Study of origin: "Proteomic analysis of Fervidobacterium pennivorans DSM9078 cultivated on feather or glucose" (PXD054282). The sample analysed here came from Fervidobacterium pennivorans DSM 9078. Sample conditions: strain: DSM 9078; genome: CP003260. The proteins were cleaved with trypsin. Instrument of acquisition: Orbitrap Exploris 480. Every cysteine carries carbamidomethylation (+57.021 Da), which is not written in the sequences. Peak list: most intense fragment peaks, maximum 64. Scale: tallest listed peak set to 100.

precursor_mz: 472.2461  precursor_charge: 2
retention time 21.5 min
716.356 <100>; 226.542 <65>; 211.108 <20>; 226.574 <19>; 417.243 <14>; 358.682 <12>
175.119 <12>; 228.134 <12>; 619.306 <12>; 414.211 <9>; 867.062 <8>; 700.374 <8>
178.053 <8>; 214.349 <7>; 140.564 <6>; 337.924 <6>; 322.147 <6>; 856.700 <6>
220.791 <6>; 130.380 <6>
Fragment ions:
- y1 +R, 175.119
- y3 +IE, 417.243
- y5 +SD, 619.306
- y6 +P, 716.356
- y6++, 358.682
- b2 +VQ, 228.134
- b2-NH3, 211.108
Proposed peptide: VQPSDIER, probability 99%
Chemical formula: C39H66N12O15; Calculated mass: 942.4771 Da; Error: +0.6 ppm; Share of listed intensity explained: 53%; Cleavages seen: 4 of 7; Protein match: Pyruvate, phosphate dikinase (Ferpe_0884, H9UBV4); Position in protein: 373-380; Species: Fervidobacterium pennivorans; Measured neutral mass: 942.478 Da